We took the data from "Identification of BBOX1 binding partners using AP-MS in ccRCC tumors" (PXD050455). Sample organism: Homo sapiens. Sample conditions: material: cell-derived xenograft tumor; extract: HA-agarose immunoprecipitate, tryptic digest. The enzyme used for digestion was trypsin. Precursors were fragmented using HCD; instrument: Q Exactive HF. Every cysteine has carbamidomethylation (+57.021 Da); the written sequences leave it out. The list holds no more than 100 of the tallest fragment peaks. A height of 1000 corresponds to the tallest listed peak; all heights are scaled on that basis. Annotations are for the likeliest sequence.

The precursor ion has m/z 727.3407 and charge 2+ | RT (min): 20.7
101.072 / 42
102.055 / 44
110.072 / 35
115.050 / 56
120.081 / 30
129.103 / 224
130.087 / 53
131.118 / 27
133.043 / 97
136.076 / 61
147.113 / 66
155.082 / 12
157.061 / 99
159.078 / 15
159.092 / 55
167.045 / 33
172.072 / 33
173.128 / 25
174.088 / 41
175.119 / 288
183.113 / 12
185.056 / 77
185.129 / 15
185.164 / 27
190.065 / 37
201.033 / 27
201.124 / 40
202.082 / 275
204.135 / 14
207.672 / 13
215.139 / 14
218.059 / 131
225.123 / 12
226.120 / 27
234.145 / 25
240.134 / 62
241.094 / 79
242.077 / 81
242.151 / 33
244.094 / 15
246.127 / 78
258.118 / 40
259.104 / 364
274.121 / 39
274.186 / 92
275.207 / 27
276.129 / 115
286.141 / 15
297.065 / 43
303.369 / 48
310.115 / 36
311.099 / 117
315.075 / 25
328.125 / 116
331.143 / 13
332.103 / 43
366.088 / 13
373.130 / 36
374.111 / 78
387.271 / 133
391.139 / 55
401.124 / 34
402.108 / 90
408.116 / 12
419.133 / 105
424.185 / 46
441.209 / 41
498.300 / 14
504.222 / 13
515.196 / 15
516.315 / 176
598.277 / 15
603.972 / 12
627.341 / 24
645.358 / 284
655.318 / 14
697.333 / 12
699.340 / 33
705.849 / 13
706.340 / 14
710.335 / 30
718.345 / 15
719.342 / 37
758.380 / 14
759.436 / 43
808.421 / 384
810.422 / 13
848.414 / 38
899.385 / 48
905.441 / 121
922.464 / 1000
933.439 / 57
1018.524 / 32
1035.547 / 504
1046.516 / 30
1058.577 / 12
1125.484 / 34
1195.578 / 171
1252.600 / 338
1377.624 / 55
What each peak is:
* 175.119 = y1
* 274.186 = y2
* 387.271 = y3
* 516.315 = y4
* 645.358 = y5
* 808.421 = y6
* 922.464 = y7
* 1035.547 = y8
* 1195.578 = y9
* 1252.600 = y10
* 202.082 = b2
* 259.104 = b3
* 419.133 = b4
* 498.300 = y4-H2O
* 627.341 = y5-H2O
* 905.441 = y7-NH3
* 1018.524 = y8-NH3
* 185.056 = b2-NH3
* 241.094 = b3-H2O
* 242.077 = b3-NH3
* 401.124 = b4-H2O
* 402.108 = b4-NH3
* 515.196 = b5-NH3
* 174.088 = a2
* 391.139 = a4
* 172.072 = internal NG
* 190.065 = internal GC-CO
* 218.059 = internal GC
* 246.127 = internal CI-CO
* 274.121 = internal CI
* 331.143 = internal GCI
* 332.103 = internal NGC
* 102.055 = immonium E
* 133.043 = immonium C(cam)
* 136.076 = immonium Y
Assignment: SNGCINYEELVR (prob. 0.99)
Mods: only the fixed ones
Formula: C60H96N18O22S
Error: +0.1 ppm
Explained intensity: 68%
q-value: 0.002
Measured neutral mass: 1452.667 Da